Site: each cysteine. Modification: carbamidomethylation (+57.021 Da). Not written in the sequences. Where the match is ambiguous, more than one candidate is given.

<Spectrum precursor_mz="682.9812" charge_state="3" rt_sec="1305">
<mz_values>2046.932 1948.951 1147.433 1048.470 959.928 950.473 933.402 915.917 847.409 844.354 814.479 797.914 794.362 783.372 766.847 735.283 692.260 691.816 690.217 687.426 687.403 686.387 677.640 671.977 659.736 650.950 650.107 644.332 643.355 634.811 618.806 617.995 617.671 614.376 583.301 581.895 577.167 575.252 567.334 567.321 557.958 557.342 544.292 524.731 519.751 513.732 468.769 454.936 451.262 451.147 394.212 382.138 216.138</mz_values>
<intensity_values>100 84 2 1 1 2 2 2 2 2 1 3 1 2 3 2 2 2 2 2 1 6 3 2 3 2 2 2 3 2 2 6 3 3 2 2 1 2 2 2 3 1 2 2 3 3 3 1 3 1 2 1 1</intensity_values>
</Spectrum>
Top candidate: KQQS(ph)IAGS(ph)ADSKPIDVSR (strong)
Modified residues: phosphorylation on S4 and phosphorylation on S8
Theoretical neutral mass: 2045.9184 Da
Precursor mass error: +1.6 ppm
Cleavages seen: 6 of 17
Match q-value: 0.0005
Organism: Homo sapiens
Peak assignments: {"y8^2": 451.262, "b10-H3PO4^2": 524.731, "y10^2": 544.292, "b5-H3PO4": 567.321, "y6": 686.387, "y13^2": 691.816, "y7": 814.479, "y17^2": 959.928, "precursor": 2046.932}

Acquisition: Organism of origin: Homo sapiens. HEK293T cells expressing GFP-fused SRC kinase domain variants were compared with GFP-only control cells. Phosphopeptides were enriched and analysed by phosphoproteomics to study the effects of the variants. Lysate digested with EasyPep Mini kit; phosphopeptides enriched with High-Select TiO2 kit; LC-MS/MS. Experimental condition: strain: HEK293T; material: cell lysate; extract: TiO2 phosphopeptide enrichment. Protease used: trypsin.